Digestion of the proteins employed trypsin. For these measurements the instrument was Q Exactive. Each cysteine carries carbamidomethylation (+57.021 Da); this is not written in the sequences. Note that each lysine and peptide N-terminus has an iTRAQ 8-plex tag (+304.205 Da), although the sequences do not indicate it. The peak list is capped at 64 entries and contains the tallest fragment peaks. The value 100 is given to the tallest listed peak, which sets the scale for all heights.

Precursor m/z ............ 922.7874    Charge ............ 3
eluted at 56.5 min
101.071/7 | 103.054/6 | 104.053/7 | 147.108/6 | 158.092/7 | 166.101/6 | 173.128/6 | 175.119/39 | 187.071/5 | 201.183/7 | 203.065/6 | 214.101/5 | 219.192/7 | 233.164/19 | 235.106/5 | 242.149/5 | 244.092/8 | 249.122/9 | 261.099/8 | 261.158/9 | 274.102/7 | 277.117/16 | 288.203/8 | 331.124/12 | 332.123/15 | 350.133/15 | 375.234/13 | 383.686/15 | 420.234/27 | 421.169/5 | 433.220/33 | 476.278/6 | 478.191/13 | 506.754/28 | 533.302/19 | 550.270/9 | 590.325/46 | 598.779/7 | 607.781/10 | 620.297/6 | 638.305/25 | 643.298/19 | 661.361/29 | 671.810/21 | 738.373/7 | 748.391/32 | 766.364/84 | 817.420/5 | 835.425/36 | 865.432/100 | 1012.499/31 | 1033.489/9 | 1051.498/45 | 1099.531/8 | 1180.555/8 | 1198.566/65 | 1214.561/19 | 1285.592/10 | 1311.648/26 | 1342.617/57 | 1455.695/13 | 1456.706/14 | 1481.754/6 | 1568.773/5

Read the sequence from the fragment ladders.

Taking the precursor at m/z 922.7874 with its charge of 3+, we get a neutral mass of 2765.340 Da.

y ladder (C-terminus first), start = water + proton (19.018):
y1 175.119: +156.101 = R
y2 288.203: +113.084 = L/I
y3 375.234: +87.031 = S
y4 476.278: +101.044 = T
y5 533.302: +57.024 = G
y6 590.325: +57.023 = G
y7 661.361: +71.036 = A
y8 748.391: +87.030 = S
y9 835.425: +87.034 = S
y11 1051.498: +216.073 = a gap, perhaps D + T, or E + S
y12 1198.566: +147.068 = F
y13 1311.648: +113.082 = L/I
y15 1481.754: +170.106 = a gap, perhaps A + V, or G + L/I
The last y ion falls 1284.59 short of MH+, which corresponds to an unassigned stretch

For the b series, read from the N-terminus and start from a proton (1.007):
b1 420.234: +419.227 = D with the terminal +304.21
b3 638.305: +218.071 = a gap, perhaps A + M(+15.99), or M + S
b4 766.364: +128.059 = Q
b5 865.432: +99.068 = V
b6 1012.499: +147.067 = F
b7 1099.531: +87.032 = S
b8 1214.561: +115.030 = D
b9 1285.592: +71.031 = A
b10 1342.617: +57.025 = G
b11 1455.695: +113.078 = L/I
b12 1568.773: +113.078 = L/I

Result: D[218.071]QVFSDAGLLF[216.073]SSAGGTSLR, incomplete where a mass is shown. I and L are not distinguished.

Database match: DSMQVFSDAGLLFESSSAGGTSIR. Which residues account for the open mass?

Gap 218.071 -> SM (218.073)
Gap 216.073 -> ES (216.075)
The peptide's calculated mass is 2765.348 Da.

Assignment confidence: 99%
Fragment matches:
mz,ion
101.071,imm Q
104.053,imm M
158.092,y1-NH3
175.119,y1
187.071,int. DA
203.065,int. SD
233.164,int. LF-CO
235.106,int. FS
242.149,int. AGL
244.092,int. DAG
249.122,int. FE-CO
261.158,int. LF
274.102,int. SDA
277.117,int. FE
288.203,y2
331.124,int. SDAG
332.123,int. FSD-H2O
350.133,int. FSD
375.234,y3
420.234,b1
421.169,int. FSDA
476.278,y4
533.302,y5
590.325,y6
620.297,b3-H2O
638.305,b3
661.361,y7
738.373,a4
748.391,y8
766.364,b4
817.420,y9-H2O
835.425,y9
865.432,b5
1012.499,b6
1033.489,y11-H2O
1051.498,y11
1099.531,b7
1180.555,y12-H2O
1198.566,y12
1214.561,b8
1285.592,b9
1311.648,y13
1342.617,b10
1455.695,b11
1456.706,b11 M+1
1481.754,y15
1568.773,b12